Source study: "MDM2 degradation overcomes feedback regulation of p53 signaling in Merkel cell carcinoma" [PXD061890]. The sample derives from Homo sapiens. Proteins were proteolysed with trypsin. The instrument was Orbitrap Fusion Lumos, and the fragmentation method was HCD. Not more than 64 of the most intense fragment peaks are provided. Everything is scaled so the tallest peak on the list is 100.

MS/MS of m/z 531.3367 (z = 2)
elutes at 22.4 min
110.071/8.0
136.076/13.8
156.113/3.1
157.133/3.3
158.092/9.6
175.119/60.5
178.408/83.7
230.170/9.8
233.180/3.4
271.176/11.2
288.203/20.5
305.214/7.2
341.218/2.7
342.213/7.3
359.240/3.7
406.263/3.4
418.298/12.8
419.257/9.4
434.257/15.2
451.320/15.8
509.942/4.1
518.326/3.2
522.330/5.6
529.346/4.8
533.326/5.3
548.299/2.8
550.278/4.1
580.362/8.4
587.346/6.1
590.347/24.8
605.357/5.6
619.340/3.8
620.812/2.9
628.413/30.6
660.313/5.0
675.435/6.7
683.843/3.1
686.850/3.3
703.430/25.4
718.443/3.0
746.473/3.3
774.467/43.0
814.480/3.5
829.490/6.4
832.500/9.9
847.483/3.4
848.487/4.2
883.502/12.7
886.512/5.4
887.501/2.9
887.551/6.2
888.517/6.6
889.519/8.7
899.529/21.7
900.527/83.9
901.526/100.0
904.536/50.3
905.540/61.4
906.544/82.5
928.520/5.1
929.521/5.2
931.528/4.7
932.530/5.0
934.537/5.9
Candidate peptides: {"[TMTpro]-EVGLALR": "very high, 98%"}
Calculated mass: 1060.6565 Da
Matched intensity: 30%
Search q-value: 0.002
Neutral mass: 1060.659 Da
Stretches of unproven order: none
Explained peaks:
158.092	y1-NH3
175.119	y1
271.176	y2-NH3
288.203	y2
305.214	whole tag
341.218	int(VGLA)
342.213	y3-NH3
359.240	y3
406.263	a1
434.257	b1
522.330	prec-H2O++
529.346	y5
533.326	b2
590.347	b3
628.413	y6
675.435	a4
703.430	b4
746.473	a5
774.467	b5
887.551	b6